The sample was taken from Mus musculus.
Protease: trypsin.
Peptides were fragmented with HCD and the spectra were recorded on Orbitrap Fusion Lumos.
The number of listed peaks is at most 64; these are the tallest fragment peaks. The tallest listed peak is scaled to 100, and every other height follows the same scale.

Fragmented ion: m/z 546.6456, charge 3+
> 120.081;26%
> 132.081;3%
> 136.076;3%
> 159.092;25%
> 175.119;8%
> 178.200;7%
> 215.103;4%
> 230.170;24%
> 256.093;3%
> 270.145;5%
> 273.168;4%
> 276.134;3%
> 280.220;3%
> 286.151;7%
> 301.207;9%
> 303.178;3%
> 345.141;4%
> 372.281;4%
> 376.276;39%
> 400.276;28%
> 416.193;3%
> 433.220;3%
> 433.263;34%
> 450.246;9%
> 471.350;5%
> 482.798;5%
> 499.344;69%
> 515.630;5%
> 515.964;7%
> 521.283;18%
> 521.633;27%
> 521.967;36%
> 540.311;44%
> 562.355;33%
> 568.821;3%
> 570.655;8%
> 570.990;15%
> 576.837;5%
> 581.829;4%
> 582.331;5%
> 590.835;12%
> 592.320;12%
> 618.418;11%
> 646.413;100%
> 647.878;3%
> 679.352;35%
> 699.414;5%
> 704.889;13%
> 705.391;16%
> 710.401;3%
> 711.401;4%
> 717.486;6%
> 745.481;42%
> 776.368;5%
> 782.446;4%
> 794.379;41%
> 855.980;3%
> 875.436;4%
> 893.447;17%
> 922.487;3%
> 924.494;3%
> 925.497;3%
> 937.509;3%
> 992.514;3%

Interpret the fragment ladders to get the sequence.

Precursor m/z 546.6456 at 3+ works out to 1636.915 Da neutral mass.

y ions read from the C-terminal end; the starting point is water plus a proton (19.018):
y1 175.119: +156.101 = R
y2 303.178: +128.059 = Q
y3 450.246: +147.068 = F
y4 521.283: +71.037 = A
y5 592.320: +71.037 = A
y6 679.352: +87.032 = S
y7 794.379: +115.027 = D
y8 893.447: +99.068 = V
y9 992.514: +99.067 = V
Delta mass, final y ion to intact peptide (MH+): 645.41 = an unread stretch

We read the b series from the N-terminus, starting from a proton (1.007):
b1 301.207: +300.200 = A with the terminal +229.16
b2 400.276: +99.069 = V
b3 499.344: +99.068 = V
b4 646.413: +147.069 = F
b5 745.481: +99.068 = V

For the matched peptide, [TMT6plex]-AVVFVVDSAAFQR, the calculated mass is 1636.914 Da.

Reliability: confident
Annotated peaks: 175.119: y1; 303.178: y2; 450.246: y3; 521.283: y4; 592.320: y5; 679.352: y6; 794.379: y7; 893.447: y8; 992.514: y9; 301.207: b1; 400.276: b2; 499.344: b3; 646.413: b4; 745.481: b5; 286.151: y2-NH3; 433.220: y3-NH3; 776.368: y7-H2O; 875.436: y8-H2O; 372.281: a2; 471.350: a3; 618.418: a4; 717.486: a5; 215.103: int. VD; 276.134: int. FQ; 345.141: int. DSAA; 120.081: imm F; 230.170: whole tag